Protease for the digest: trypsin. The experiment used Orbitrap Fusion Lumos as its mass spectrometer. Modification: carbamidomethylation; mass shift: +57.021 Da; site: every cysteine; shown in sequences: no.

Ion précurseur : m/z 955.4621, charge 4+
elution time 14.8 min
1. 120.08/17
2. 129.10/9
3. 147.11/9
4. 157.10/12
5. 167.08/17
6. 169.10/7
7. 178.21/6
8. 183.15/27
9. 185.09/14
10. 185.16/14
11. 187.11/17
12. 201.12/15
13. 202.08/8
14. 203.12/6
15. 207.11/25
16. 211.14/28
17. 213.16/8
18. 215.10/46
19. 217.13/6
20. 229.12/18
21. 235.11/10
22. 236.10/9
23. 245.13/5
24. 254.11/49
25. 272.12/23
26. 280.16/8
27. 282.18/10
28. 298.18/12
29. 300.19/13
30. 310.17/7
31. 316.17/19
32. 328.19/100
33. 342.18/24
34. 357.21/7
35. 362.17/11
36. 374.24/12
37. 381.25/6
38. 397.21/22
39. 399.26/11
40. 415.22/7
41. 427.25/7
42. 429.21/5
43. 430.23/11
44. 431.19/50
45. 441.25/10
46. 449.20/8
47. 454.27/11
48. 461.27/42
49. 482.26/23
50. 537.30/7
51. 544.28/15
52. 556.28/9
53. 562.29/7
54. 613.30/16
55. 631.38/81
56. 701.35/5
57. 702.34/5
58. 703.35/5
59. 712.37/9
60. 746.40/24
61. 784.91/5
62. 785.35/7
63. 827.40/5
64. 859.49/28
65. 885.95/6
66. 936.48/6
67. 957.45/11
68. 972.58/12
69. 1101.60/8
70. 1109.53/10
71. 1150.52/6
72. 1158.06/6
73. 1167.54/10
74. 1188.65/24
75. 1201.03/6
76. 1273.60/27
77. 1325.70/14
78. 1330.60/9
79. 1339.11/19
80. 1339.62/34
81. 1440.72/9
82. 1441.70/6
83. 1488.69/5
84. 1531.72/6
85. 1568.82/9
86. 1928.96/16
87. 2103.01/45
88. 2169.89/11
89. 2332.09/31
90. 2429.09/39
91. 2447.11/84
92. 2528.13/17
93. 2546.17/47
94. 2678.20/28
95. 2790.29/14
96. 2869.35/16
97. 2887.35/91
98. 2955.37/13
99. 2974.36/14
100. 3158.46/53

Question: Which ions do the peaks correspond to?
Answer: y1 +K at 147.11; y3 +NI at 374.24; y4 +S at 461.27; y6 +GI at 631.38; y7 +D at 746.40; y8 +L at 859.49; y9 +I at 972.58; y10 +E at 1101.60; y11 +S at 1188.65; y12 +H at 1325.70; y13 +D at 1440.72; y14 +K at 1568.82; y14^2 at 784.91; y16^2 +SD at 885.95; y17^2 +T at 936.48; y18 +G at 1928.96; y20 +SS at 2103.01; y21^2 +D at 1109.53; y22 +N at 2332.09; y23 +D at 2447.11; y24 +V at 2546.17; y24^2 at 1273.60; y25^2 +M at 1339.11; y26 +I at 2790.29; y27 +P at 2887.35; y28 +S at 2974.36; y30 +PS at 3158.46; b2 +VD at 215.10; b3 +L at 328.19; b4 +V at 427.25; y1-H2O at 129.10; y3-NH3 at 357.21; y13-NH3^2 at 712.37; y23-H2O at 2429.09; y24-H2O at 2528.13; y25-NH3^2 at 1330.60; y27-H2O at 2869.35; b3-H2O at 310.17; a2 at 187.11; a3 at 300.19; a4 at 399.26; int PS-CO at 157.10; int PS-H2O at 167.08; int PI-CO at 183.15; int PS at 185.09; int LV-CO at 185.16; int IS at 201.12; int SN at 202.08; int SF-CO at 207.11; int PI at 211.14; int LV at 213.16; int FP-CO at 217.13; int DL at 229.12; int SF at 235.11; int FP at 245.13; int PSS-H2O at 254.11; int PSS at 272.12; int SPI-H2O at 280.16; int SPI at 298.18; int PIM at 342.18; int DLVS at 415.22; int SPIM at 429.21; int PIMV at 441.25; int PSSPI at 482.26; int PIMVD at 556.28; int PSSPIM at 613.30; immonium F at 120.08

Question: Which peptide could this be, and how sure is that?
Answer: VDLVSFPSSPIMVDNDSSGTSDKDHSEILDGISNIK
Match confidence: near certain, 99%